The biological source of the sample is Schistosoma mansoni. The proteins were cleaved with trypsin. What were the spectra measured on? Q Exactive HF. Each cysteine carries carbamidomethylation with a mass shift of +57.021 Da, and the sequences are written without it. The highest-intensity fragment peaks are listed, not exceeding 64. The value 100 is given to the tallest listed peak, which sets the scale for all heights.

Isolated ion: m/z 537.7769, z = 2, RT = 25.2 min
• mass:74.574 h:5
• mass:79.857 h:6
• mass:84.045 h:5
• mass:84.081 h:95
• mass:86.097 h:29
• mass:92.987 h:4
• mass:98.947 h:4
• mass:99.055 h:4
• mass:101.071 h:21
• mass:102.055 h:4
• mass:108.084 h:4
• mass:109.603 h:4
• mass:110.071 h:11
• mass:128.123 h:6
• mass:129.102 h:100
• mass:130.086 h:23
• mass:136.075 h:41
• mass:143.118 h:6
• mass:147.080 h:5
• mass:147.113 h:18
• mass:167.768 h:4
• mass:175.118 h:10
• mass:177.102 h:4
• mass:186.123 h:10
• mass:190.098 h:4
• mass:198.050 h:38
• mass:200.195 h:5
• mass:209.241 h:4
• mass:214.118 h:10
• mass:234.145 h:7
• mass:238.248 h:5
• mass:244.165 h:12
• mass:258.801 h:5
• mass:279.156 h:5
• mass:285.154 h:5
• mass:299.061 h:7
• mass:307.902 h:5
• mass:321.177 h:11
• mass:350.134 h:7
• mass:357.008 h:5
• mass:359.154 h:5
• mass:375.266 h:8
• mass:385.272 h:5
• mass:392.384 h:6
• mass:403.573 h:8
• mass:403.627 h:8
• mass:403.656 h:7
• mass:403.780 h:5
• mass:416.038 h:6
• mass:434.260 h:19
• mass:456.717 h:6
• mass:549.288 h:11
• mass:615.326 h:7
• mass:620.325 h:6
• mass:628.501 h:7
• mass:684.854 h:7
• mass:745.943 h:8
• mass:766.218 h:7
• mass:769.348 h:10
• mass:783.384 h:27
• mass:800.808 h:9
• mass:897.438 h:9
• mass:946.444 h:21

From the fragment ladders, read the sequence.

The neutral mass is 1073.539 Da for the 2+ precursor at m/z 537.7769.

y fragments, read from the C-terminus, starting with one water and one proton (19.018):
y1 147.113: +128.095 = K
y2 234.145: +87.032 = S
y3 321.177: +87.032 = S
y4 434.260: +113.083 = L/I
y5 549.288: +115.028 = D
y6 620.325: +71.037 = A
y7 783.384: +163.059 = Y
y8 946.444: +163.060 = Y
The last y ion falls 128.10 short of MH+, which corresponds to K

The matched sequence, KYYADISSK, has a theoretical mass of 1073.539 Da. The masses do not tell L from I, so that choice is not read from the ladders.

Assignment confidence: high, 99%
Peak identities: imm(K-NH3) = 84.081, imm(L/I) = 86.097, y1-H2O = 129.102, y1-NH3 = 130.086, imm(Y) = 136.075, y1 = 147.113, y2 = 234.145, y3 = 321.177, internal YAD = 350.134, y4 = 434.260, y5 = 549.288, y6 = 620.325, y7 = 783.384, y8 = 946.444